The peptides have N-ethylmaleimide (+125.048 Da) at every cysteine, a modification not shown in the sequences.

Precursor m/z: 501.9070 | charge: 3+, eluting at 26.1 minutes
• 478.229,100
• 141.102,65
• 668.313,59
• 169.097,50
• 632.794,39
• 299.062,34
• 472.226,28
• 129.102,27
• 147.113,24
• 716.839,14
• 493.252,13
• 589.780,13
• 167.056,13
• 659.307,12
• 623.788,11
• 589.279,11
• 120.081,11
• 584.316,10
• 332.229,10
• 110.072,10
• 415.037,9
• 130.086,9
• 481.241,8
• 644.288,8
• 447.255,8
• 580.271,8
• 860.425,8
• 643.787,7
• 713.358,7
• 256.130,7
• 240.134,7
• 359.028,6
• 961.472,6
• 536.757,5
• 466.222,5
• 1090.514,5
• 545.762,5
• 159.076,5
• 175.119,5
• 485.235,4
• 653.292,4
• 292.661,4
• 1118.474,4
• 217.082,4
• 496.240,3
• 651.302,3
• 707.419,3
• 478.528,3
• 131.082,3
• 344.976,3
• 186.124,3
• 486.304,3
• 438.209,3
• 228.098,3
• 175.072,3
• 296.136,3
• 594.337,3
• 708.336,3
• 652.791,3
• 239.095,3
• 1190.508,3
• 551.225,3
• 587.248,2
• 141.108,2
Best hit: APASSETFEHDGKK
Est. probability: 0.99
Mods: none
Formula: C64H98N18O24
Precursor neutral mass: 1502.699 Da
Marked peaks: 147.113 (y1), 332.229 (y3), 447.255 (y4), 584.316 (y5), 292.661 (y5 2+), 713.358 (y6), 860.425 (y7), 961.472 (y8), 481.241 (y8 2+), 1090.514 (y9), 545.762 (y9 2+), 589.279 (y10 2+), 632.794 (y11 2+), 668.313 (y12 2+), 716.839 (y13 2+), 478.229 (y13 3+), 169.097 (b2), 240.134 (b3), 644.288 (b7), 129.102 (y1-H2O), 130.086 (y1-NH3), 536.757 (y9-H2O 2+), 580.271 (y10-H2O 2+), 623.788 (y11-H2O 2+), 659.307 (y12-H2O 2+), 141.102 (a2), 131.082 (AS-CO internal), 159.076 (AS internal), 175.072 (SS internal), 186.124 (GK internal), 217.082 (SE internal), 256.130 (PAS internal), 438.209 (HDGK internal), 110.072 (imm. H), 120.081 (imm. F), 589.780 (y10 2+ iso1)

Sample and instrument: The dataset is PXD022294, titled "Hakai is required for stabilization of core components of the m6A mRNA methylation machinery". Sample organism: Drosophila melanogaster. Recorded for this sample: strain: S2R+; material: cells; genotype: control knockdown (lacZ dsRNA). Proteolysis: trypsin. Measured on Q Exactive Plus (HCD).